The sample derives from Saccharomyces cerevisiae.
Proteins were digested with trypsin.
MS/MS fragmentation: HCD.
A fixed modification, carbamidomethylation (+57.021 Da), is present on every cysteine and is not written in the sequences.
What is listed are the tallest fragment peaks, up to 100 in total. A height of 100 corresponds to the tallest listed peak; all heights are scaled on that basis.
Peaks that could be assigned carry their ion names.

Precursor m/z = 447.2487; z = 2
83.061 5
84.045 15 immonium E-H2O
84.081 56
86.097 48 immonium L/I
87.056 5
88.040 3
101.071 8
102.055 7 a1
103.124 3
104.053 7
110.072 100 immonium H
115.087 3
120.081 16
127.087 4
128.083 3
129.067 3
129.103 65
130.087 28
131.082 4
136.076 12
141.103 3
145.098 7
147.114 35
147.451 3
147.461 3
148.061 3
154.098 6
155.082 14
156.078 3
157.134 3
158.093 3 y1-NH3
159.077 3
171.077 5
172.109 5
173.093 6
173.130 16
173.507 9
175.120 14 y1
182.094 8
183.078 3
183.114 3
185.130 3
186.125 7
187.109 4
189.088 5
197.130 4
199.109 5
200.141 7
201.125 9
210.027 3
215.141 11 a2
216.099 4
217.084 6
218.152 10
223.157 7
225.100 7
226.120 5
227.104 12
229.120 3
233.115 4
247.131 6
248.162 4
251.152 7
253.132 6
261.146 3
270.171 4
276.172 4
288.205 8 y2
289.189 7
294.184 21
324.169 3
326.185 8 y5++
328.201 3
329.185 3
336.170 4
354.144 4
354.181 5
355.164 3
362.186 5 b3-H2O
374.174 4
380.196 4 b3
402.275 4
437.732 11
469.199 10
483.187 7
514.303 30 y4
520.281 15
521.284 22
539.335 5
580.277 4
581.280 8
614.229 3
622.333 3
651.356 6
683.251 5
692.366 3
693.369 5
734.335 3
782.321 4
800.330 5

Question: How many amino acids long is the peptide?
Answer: Residues: 7.

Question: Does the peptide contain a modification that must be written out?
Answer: No modifications to list.

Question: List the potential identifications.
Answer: ELHPELR
Probability: 0.90

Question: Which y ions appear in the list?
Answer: y1, y2, y4 and y5.

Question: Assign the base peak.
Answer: At m/z 110.072 the ion is immonium H, which denotes the immonium ion of histidine.